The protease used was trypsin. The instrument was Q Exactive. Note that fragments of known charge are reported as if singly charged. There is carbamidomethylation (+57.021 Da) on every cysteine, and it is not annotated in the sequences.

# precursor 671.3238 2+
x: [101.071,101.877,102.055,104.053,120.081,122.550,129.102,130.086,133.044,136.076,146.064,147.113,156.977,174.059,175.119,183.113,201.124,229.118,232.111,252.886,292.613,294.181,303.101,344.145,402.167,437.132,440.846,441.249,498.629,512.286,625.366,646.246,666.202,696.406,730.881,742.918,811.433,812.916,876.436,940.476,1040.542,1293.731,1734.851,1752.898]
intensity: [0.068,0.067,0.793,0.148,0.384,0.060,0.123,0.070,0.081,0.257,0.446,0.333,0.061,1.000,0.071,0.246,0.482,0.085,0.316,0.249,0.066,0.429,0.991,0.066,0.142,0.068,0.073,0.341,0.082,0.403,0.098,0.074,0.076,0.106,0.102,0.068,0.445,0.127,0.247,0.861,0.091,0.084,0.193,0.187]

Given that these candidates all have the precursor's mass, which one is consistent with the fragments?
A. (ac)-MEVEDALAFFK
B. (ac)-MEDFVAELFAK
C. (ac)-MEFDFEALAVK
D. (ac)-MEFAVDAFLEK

Candidate A, (ac)-MEVEDALAFFK.

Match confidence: secure, 99%
Annotation: 174.059 -> b1 | 303.101 -> b2 | 940.476 -> y8 | 102.055 -> immonium E | 201.124 -> int EV-CO | 146.064 -> a1 | 811.433 -> y7 | 294.181 -> y2 | 512.286 -> y4 | 120.081 -> immonium F | 441.249 -> y3 | 147.113 -> y1 | 104.053 -> immonium M | 402.167 -> b3 | 129.102 -> y1-H2O | 696.406 -> y6 | 625.366 -> y5 | 229.118 -> int EV | 130.086 -> y1-NH3 | 344.145 -> int VED